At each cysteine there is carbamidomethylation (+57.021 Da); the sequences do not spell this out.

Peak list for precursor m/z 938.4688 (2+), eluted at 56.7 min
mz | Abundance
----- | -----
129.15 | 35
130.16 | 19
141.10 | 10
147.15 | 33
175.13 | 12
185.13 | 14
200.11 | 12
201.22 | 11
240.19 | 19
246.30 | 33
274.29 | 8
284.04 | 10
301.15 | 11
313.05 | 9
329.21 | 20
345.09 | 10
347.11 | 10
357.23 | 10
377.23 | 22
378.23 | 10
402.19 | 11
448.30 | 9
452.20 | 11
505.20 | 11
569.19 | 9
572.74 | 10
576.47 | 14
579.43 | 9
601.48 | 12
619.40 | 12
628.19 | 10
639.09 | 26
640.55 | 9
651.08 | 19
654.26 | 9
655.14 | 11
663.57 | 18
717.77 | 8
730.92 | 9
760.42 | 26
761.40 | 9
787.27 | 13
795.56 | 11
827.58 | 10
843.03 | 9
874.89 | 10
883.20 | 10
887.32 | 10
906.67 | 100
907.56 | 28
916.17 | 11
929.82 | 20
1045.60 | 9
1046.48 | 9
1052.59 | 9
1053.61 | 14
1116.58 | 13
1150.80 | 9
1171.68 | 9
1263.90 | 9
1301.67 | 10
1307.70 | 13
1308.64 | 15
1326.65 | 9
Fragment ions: 129.15 y1-H2O; 147.15 y1; 240.19 b3-H2O; 246.30 y2; 329.21 a4; 357.23 b4; 377.23 y3; 505.20 y4; 576.47 y5; 760.42 y7; 929.82 parent-H2O²⁺; 1116.58 b10
ID: GSLVEM(ox)RPDDLAAQMVK - high
Mods: oxidation on M6 | Calculated mass: 1874.9230 Da | Error: +0.0 ppm | Intensity explained: 27% | Bonds covered: 7 of 16 | Organism: Mycolicibacterium smegmatis

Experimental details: Organism of origin: Mycolicibacterium smegmatis. Experimental condition: material: whole cells; medium: Middlebrook 7H9; time: mid-exponential phase (OD600 0.8); genotype: nagA deletion mutant. Enzyme: trypsin. Instrument | Orbitrap Fusion. Expect fragment mass errors of up to 0.5 m/z.